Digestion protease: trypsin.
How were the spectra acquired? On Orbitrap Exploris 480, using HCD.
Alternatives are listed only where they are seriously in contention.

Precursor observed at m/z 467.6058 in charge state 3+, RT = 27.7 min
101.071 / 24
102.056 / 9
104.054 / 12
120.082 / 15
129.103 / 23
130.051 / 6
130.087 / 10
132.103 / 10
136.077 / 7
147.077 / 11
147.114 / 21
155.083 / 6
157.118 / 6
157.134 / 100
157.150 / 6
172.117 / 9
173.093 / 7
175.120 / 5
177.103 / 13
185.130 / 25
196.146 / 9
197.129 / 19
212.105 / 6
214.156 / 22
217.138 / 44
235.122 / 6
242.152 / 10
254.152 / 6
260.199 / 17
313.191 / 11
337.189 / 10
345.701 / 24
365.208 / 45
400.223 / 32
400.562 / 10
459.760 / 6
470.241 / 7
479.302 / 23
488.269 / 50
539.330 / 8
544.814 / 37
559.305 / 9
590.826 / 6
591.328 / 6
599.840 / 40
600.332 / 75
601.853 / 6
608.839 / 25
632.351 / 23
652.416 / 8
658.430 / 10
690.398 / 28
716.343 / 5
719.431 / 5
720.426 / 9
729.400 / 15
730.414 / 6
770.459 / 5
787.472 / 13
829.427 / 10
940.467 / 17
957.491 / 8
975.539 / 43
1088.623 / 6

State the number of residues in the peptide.
The peptide is 12 residues long.

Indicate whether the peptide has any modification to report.
None.

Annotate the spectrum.
101.071 = immonium Q, 102.056 = immonium E, 104.054 = immonium M, 129.103 = y1-H2O, 130.087 = y1-NH3, 147.114 = y1, 157.134 = a2, 185.130 = b2, 214.156 = internal IQ-CO, 242.152 = internal IQ, 260.199 = y2, 313.191 = b3, 459.760 = y7^2+, 488.269 = y8^2+, 544.814 = y9^2+, 599.840 = y10-H2O^2+, 600.332 = y10-NH3^2+, 608.839 = y10^2+, 658.430 = y5, 787.472 = y6, 975.539 = y8, 1088.623 = y9

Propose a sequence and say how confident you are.
* AIQLGMELREIK, very strong

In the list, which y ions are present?
y1, y2, y5, y6, y7, y8, y9 and y10.

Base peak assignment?
At m/z 157.134 the ion is a2, which denotes the first 2 residues (AI), charge 1+, minus CO.